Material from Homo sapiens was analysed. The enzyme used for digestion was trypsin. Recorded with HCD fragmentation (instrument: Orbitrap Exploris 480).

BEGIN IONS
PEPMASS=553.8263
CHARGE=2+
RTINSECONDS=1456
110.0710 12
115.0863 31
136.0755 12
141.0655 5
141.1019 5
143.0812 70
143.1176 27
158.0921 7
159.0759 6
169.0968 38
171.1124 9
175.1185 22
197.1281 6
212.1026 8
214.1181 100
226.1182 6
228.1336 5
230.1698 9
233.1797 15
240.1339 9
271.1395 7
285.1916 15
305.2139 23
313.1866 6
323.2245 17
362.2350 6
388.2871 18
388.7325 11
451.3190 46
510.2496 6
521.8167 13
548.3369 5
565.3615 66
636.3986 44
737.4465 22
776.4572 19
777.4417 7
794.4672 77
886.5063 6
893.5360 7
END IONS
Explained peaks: 451.3190 is y1+ +K[+304.2071], 565.3615 is y2+ +N, 636.3986 is y3+ +A, 737.4465 is y4+ +T, 794.4672 is y5+ +G, 893.5360 is y6+ +V, 143.0812 is b2+ +AA, 214.1181 is b3+ +A, 313.1866 is b4+ +V, 548.3369 is y2-NH3+, 776.4572 is y5-H2O+, 777.4417 is y5-NH3+, 388.7325 is y5-H2O++, 115.0863 is a2+, 285.1916 is a4+, 141.0655 is int. GT-H2O, 143.1176 is int. AV-CO, 159.0759 is int. GT, 171.1124 is int. AV, 228.1336 is int. AVG, 305.2139 is tag ion
Candidate: AAAVGTANK[+304.2071]
Estimated confidence: very strong
Mods: a TMTpro tag on K9 | Calculated mass: 1105.6416 Da | Error: -3.2 ppm | Source protein: Vinculin (VCL, P18206) | Location: 647-655 | Residues the ladder does not order: none